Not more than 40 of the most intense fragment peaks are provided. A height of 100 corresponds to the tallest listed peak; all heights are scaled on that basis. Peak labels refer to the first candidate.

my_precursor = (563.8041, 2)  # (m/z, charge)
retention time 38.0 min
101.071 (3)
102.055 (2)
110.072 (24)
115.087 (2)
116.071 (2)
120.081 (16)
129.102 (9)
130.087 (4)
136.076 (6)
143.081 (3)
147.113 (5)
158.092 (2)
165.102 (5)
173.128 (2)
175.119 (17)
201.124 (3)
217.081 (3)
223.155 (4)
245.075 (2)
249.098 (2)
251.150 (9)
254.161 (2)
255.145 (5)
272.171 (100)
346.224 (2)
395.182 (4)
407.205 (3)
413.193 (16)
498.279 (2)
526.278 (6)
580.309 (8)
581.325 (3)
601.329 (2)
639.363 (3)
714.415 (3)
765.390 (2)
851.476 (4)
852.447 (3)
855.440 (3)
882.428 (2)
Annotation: 272.171 = y2 | 110.072 = imm H | 175.119 = y1 | 413.193 = b3 | 120.081 = imm F | 251.150 = HL internal | 526.278 = b4 | 255.145 = y2-NH3 | 223.155 = HL-CO internal | 851.476 = y7 | 395.182 = b3-H2O | 217.081 = TD internal | 639.363 = b5 | 101.071 = imm Q | 855.440 = b7 | 714.415 = y6 | 254.161 = y2-H2O | 601.329 = y5 | 158.092 = y1-NH3
Leading candidate: FQHLLTDPR
Estimated probability: 99%
Competing matches: nothing close
Elemental formula: C51H79N15O14
Mass error: +0.5 ppm
Backbone bonds with an ion: 6 of 8
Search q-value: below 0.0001
Protein match: LD23562p (EG:8D8.4, Q8MR29)
Position in protein: 61-69
Neutral mass: 1125.594 Da
Order not shown by the fragments: F1-Q2, T6-D7

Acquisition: Taxonomy: Drosophila melanogaster. Proteolytic enzyme: trypsin. The instrument in this experiment was Q Exactive; ions were fragmented by HCD.